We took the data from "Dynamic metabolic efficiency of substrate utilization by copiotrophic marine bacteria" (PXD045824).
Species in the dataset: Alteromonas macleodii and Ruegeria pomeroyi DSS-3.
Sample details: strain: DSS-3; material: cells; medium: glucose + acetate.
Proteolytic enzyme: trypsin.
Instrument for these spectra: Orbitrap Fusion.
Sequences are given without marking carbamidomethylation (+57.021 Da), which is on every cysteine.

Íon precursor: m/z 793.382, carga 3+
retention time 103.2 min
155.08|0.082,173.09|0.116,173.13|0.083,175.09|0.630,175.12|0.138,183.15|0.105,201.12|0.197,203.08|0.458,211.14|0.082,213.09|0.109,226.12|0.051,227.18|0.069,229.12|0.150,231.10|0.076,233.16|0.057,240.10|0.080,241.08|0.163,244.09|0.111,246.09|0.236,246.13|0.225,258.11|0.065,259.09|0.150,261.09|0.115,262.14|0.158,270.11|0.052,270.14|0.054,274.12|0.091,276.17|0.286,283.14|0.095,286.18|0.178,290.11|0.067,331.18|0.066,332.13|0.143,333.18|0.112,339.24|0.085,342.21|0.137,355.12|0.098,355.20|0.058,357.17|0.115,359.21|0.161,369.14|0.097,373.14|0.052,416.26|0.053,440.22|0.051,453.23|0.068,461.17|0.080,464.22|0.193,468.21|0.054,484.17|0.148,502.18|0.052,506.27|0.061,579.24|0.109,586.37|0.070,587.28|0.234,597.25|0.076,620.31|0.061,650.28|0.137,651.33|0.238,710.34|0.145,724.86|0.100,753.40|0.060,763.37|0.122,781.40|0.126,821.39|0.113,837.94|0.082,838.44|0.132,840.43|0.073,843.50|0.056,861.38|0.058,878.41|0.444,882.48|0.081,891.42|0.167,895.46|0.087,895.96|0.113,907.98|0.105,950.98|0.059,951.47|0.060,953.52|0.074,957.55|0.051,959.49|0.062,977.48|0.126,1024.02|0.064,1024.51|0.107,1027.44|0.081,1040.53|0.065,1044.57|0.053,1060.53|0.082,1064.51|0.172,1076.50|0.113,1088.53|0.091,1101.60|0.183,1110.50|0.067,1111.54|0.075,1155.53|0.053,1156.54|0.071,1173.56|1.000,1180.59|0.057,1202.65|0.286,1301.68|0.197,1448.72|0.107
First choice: AMEEQDLLFKPGQGALADMADK
Confidence in the match: confident
Modified residues: none; Chemical formula: C102H164N26O35S2; Share of listed intensity explained: 43%; Backbone bonds with an ion: 17 of 21; Protein's organism: Ruegeria pomeroyi; Neutral mass: 2377.124 Da; Residues whose order the peaks leave open: A1-M2, G12-Q13, G14-A15, D21-K22
Fragment ions:
175.09  a_2
203.08  b_2
262.14  y_2
283.14  int(PGQ)
332.13  b_3
333.18  y_3
355.12  int(EQD-H2O)
357.17  int(QDL)
373.14  int(EQD)
461.17  b_4
464.22  y_4
502.18  int(EEQD)
579.24  y_5
587.28  y_12++
650.28  y_6
651.33  y_13++
724.86  y_14++
763.37  y_7
781.40  y_15++
837.94  y_16++
838.44  y_16++ M+1
891.42  y_9
895.46  y_17++
895.96  y_17++ M+1
950.98  y_18-NH3++
959.49  y_18++
1024.02  y_19++
1024.51  y_19++ M+1
1076.50  y_11
1088.53  y_20++
1173.56  y_12
1448.72  y_14
Probably mixed in: GGMLPLKPDMASLSVGSNNFPSR/3 at m/z 792.40, with y_1 175.12, b_3 246.09, y_4 506.27, y_5 620.31, y_7 821.39, y_8 878.41, y_9 977.48, b_10 1040.53, y_10 1064.51